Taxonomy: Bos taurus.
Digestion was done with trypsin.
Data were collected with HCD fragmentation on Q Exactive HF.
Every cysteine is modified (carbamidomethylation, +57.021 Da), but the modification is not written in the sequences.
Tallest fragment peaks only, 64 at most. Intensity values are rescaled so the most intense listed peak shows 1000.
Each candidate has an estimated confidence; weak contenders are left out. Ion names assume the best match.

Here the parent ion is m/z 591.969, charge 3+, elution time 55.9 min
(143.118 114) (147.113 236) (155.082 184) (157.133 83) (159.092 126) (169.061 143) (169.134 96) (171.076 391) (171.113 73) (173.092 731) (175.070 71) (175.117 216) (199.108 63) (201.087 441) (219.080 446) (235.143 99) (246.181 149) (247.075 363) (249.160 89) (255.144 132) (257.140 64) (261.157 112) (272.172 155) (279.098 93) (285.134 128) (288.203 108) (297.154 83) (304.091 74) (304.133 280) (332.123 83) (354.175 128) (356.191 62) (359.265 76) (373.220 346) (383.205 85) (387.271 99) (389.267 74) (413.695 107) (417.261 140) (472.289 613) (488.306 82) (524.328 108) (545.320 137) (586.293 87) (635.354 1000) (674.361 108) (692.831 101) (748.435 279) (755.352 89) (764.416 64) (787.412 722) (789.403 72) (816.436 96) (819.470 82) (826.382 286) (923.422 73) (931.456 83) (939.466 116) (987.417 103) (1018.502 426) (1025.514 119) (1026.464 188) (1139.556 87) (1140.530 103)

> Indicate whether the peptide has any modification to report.
No, none.

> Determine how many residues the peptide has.
The peptide has 15 residues.

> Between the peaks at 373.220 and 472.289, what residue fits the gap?
gap=99.069; residue=valine (V); residue mass=99.068

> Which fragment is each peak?
W immonium = 159.092, internal TP-CO = 171.113, a2+ = 173.092, y1+ = 175.117, internal TP = 199.108, b2+ = 201.087, y2-NH3+ = 255.144, y2+ = 272.172, y3-NH3+ = 356.191, y3+ = 373.220, internal PER = 383.205, y4+ = 472.289, parent-NH3+++ = 586.293, y5+ = 635.354, y11++ = 674.361, b12-NH3++ = 692.831, y6+ = 748.435, internal PEREGW = 755.352, y13++ = 787.412, y7+ = 819.470, b9+ = 1026.464, b10+ = 1139.556

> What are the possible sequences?
AEPEREGWALYVTPR (very strong)
Probable second peptide in the scan: DMLGGNGISDEYHVIR (3+), giving b2+ = 247.075, y2+ = 288.203, y3+ = 387.271, y4+ = 524.328, y6+ = 816.436, y8+ = 1018.502